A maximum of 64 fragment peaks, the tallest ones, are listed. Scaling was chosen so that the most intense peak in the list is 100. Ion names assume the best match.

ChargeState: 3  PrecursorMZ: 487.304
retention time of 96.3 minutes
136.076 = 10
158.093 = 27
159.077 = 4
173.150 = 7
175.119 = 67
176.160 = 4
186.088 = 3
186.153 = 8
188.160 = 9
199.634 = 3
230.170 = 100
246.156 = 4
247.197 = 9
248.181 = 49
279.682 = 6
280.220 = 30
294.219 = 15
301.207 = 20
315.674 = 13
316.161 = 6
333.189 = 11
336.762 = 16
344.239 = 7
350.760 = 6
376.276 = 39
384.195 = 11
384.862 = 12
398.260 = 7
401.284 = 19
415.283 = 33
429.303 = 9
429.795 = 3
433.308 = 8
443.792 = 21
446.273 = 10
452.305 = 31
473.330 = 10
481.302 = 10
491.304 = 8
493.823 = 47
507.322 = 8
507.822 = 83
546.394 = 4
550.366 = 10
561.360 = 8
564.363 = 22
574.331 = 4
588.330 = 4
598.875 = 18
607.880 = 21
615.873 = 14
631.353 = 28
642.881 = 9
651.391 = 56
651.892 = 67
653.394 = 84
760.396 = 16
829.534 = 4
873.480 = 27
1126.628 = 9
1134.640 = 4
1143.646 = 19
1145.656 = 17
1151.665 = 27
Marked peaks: 158.09 y1-17; 175.12 y1; 230.17 cleaved tag; 246.16 y2; 294.22 b1^2; 316.16 y3-17; 333.19 y3; 350.76 b2^2; 415.28 b3^2; 443.79 b4^2; 446.27 y4; 481.30 parent-18^3; 507.82 b5^2; 564.36 b6^2; 574.33 y5; 598.88 b7-18^2; 607.88 b7^2; 631.35 y6; 760.40 y7; 873.48 y8
Sequences that fit:
1) (tmt)-K(tmt)LEGQISAR (0.99)
Molecular formula: C58[13C]8H116N16[15N]2O18
Neutral mass: 1458.890 Da
Residues the ladder does not order: none

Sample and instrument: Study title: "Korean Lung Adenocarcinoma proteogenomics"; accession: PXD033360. The biological source of the sample is Homo sapiens. Conditions of this sample: material: lung tissue; clinical group: never-smoker lung adenocarcinoma without EGFR or ALK alteration; extract: tryptic peptides, high-pH reversed-phase fraction, global proteome; fraction: 9. Proteolysis was carried out with trypsin. The spectra come from Q Exactive, and fragmentation was by HCD.